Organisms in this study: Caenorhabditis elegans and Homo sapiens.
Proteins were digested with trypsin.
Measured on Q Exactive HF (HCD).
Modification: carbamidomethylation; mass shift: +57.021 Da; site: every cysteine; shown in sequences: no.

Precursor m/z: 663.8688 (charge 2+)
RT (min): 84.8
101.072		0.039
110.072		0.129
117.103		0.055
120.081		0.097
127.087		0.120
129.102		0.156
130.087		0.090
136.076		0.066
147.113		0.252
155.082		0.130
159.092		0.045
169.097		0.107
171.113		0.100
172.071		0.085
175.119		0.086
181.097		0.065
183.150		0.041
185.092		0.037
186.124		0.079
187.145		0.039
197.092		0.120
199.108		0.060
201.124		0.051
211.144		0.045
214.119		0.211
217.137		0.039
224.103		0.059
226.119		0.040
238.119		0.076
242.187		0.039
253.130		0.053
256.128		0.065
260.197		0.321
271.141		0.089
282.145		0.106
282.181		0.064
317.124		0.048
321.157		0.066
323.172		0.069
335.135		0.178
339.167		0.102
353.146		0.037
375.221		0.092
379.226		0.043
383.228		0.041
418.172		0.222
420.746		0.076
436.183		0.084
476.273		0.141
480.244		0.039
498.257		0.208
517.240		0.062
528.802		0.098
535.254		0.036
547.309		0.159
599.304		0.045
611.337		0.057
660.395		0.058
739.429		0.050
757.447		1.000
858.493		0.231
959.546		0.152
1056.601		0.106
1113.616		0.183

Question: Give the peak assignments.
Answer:
| m/z | ion |
|---|---|
| 147.113 | y1 +K |
| 260.197 | y2 +L |
| 375.221 | y3 +D |
| 476.273 | y4 +T |
| 547.309 | y5 +A |
| 660.395 | y6 +L |
| 757.447 | y7 +P |
| 379.226 | y7++ |
| 858.493 | y8 +T |
| 959.546 | y9 +T |
| 1056.601 | y10 +P |
| 528.802 | y10++ |
| 1113.616 | y11 +G |
| 214.119 | b2 +VN |
| 271.141 | b3 +G |
| 129.102 | y1-H2O |
| 130.087 | y1-NH3 |
| 242.187 | y2-H2O |
| 739.429 | y7-H2O |
| 420.746 | y8-H2O++ |
| 197.092 | b2-NH3 |
| 253.130 | b3-H2O |
| 186.124 | a2 |
| 127.087 | internal GP-CO |
| 155.082 | internal GP |
| 171.113 | internal PT-CO |
| 172.071 | internal NG |
| 181.097 | internal PT-H2O |
| 183.150 | internal PL-CO |
| 199.108 | internal PT |
| 211.144 | internal PL |
| 238.119 | internal GPT-H2O |
| 256.128 | internal GPT |
| 282.181 | internal PLA |
| 383.228 | internal TPLA |
| 498.257 | internal PLATD |
| 611.337 | internal PLATDL |

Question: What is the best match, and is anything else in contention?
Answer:
1. VNGPTTPLATDLK (99%)